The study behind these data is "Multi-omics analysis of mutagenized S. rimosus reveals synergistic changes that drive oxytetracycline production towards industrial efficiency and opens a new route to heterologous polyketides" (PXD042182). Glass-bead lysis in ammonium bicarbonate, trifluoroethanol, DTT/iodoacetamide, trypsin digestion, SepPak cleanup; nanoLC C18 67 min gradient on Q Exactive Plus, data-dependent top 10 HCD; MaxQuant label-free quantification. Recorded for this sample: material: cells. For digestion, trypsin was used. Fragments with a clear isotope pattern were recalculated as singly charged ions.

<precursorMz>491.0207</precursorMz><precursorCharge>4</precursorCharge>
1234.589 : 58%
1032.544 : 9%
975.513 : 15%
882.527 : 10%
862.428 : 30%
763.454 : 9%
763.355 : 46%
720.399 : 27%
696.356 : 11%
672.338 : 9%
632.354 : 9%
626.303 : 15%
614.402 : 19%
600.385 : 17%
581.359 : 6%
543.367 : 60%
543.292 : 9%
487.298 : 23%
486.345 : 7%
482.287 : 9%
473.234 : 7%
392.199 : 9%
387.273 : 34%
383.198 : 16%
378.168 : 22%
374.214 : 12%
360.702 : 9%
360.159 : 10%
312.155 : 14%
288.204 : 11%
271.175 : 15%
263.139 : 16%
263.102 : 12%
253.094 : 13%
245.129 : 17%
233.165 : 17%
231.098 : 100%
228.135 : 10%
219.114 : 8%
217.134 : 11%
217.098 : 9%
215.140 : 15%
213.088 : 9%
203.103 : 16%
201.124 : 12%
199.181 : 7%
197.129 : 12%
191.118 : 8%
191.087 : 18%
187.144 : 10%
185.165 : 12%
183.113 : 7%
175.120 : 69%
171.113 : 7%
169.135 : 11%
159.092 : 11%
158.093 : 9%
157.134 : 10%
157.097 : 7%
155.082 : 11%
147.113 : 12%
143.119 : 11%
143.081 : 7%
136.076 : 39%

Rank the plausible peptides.
1) HDLPYHVIGSDLAGVVLR (prob. 0.99)

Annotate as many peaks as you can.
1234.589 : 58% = b11
1032.544 : 9% = b9
975.513 : 15% = b8
882.527 : 10% = unknown
862.428 : 30% = b7
763.454 : 9% = unknown
763.355 : 46% = b6
720.399 : 27% = unknown
696.356 : 11% = unknown
672.338 : 9% = unknown
632.354 : 9% = unknown
626.303 : 15% = b5
614.402 : 19% = y6
600.385 : 17% = unknown
581.359 : 6% = unknown
543.367 : 60% = y5
543.292 : 9% = unknown
487.298 : 23% = unknown
486.345 : 7% = y4
482.287 : 9% = unknown
473.234 : 7% = unknown
392.199 : 9% = unknown
387.273 : 34% = y3
383.198 : 16% = unknown
378.168 : 22% = unknown
374.214 : 12% = unknown
360.702 : 9% = unknown
360.159 : 10% = unknown
312.155 : 14% = unknown
288.204 : 11% = y2
271.175 : 15% = y2-NH3
263.139 : 16% = unknown
263.102 : 12% = unknown
253.094 : 13% = b2
245.129 : 17% = unknown
233.165 : 17% = unknown
231.098 : 100% = unknown
228.135 : 10% = internal-AGV
219.114 : 8% = unknown
217.134 : 11% = unknown
217.098 : 9% = unknown
215.140 : 15% = unknown
213.088 : 9% = unknown
203.103 : 16% = unknown
201.124 : 12% = unknown
199.181 : 7% = unknown
197.129 : 12% = unknown
191.118 : 8% = unknown
191.087 : 18% = unknown
187.144 : 10% = unknown
185.165 : 12% = unknown
183.113 : 7% = unknown
175.120 : 69% = y1
171.113 : 7% = internal-IG
169.135 : 11% = unknown
159.092 : 11% = unknown
158.093 : 9% = y1-NH3
157.134 : 10% = unknown
157.097 : 7% = internal-GV
155.082 : 11% = unknown
147.113 : 12% = unknown
143.119 : 11% = internal-IG-CO
143.081 : 7% = unknown
136.076 : 39% = Imm-Y

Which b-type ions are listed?
b2, b5, b6, b7, b8, b9 and b11.